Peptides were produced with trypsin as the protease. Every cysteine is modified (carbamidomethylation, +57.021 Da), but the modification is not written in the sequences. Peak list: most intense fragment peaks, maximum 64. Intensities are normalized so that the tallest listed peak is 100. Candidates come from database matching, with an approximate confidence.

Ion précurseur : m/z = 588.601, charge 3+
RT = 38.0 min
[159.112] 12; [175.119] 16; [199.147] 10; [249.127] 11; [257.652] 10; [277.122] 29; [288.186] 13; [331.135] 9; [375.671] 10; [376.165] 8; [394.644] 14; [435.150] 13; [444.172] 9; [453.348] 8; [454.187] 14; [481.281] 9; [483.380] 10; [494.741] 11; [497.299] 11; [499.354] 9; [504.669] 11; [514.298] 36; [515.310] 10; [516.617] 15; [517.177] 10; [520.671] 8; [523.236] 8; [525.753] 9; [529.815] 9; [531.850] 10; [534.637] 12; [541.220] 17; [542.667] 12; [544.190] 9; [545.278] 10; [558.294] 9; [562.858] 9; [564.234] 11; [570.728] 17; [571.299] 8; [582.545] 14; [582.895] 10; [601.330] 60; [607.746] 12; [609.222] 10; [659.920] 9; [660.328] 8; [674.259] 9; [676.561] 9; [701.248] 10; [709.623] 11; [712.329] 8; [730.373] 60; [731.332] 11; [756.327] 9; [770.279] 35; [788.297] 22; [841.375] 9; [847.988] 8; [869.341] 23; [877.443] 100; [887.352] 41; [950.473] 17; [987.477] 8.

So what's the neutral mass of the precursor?
First m/z − 1.00728, then × 3: 1762.781 Da.

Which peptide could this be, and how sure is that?
1. CHGVSCSVFESPELR [secure]

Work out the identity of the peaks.
175.119 -> y1, 257.652 -> y4^2, 394.644 -> b7^2, 454.187 -> b4, 514.298 -> y4, 541.220 -> b5, 601.330 -> y5, 701.248 -> b6, 730.373 -> y6, 770.279 -> b7-H2O, 869.341 -> b8-H2O, 877.443 -> y7, 887.352 -> b8

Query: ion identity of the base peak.
The peak at m/z 877.443 is assigned to y7, which represents the last 7 residues (FESPELR), charge 1+.

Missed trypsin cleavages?
There are none.